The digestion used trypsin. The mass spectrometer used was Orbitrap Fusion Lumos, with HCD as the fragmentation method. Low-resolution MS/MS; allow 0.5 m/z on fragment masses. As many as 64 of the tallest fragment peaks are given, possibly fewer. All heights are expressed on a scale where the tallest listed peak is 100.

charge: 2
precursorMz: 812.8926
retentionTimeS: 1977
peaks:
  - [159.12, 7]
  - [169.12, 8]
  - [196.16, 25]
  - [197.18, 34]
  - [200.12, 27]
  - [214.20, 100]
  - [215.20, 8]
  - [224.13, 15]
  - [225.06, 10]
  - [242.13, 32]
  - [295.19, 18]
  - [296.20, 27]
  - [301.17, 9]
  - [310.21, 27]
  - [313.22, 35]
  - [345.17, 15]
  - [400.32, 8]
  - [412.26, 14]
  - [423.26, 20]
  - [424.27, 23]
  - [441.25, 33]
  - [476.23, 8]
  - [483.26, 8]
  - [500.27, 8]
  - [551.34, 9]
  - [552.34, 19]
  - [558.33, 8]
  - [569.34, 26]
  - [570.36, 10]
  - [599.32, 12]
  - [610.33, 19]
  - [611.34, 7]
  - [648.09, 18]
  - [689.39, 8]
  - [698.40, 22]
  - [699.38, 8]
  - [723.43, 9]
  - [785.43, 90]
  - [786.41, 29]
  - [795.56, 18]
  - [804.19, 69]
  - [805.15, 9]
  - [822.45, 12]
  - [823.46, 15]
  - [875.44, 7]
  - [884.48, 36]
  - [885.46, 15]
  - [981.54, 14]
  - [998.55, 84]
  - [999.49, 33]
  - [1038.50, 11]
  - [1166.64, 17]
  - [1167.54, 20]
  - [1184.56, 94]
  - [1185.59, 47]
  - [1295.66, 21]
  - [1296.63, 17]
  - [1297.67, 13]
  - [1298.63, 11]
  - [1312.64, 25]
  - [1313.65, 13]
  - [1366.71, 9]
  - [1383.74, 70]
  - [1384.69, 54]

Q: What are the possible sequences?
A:
1. QIAQWNVSEQMYK (confidence 0.99)

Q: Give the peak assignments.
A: 214.20 -> a2 | 1184.56 -> y9 | 785.43 -> y6 | 998.55 -> y8 | 1383.74 -> y11 | 804.19 -> p-H2O++ | 1384.69 -> y11 isotope | 1185.59 -> y9 isotope | 884.48 -> y7 | 313.22 -> b3 | 441.25 -> y3 or b4 | 999.49 -> y8 isotope | 242.13 -> b2 | 786.41 -> y6 isotope | 296.20 -> b3-NH3 | 310.21 -> y2 | 569.34 -> y4 | 1312.64 -> y10 | 424.27 -> b4-NH3 | 698.40 -> y5 | 1295.66 -> y10-NH3 | 423.26 -> b4-H2O or y3-H2O | 1167.54 -> b10-NH3 or y9-NH3 | 552.34 -> y4-NH3 | 610.33 -> b5-NH3 | 295.19 -> b3-H2O | 1166.64 -> b10-H2O | 1296.63 -> y10-NH3 isotope | 885.46 -> y7 isotope | 224.13 -> b2-H2O | 823.46 -> b7-NH3 | 981.54 -> y8-NH3 | 1313.65 -> y10 isotope | 822.45 -> b7-H2O | 599.32 -> a5 | 1038.50 -> b9-H2O | 570.36 -> y4 isotope | 723.43 -> b6-H2O | 551.34 -> y4-H2O | 1366.71 -> y11-NH3 | 699.38 -> y5 isotope | 611.34 -> b5-NH3 isotope | 159.12 -> immonium W

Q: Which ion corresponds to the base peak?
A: Ion a2 is the peak at m/z 214.20: the first 2 residues (QI), charge 1+, minus CO.

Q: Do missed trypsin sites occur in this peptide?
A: Missed sites: 0.

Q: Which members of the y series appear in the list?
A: y2, y4, y5, y6, y7, y8, y9, y10 and y11.

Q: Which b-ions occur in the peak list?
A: b2 and b3.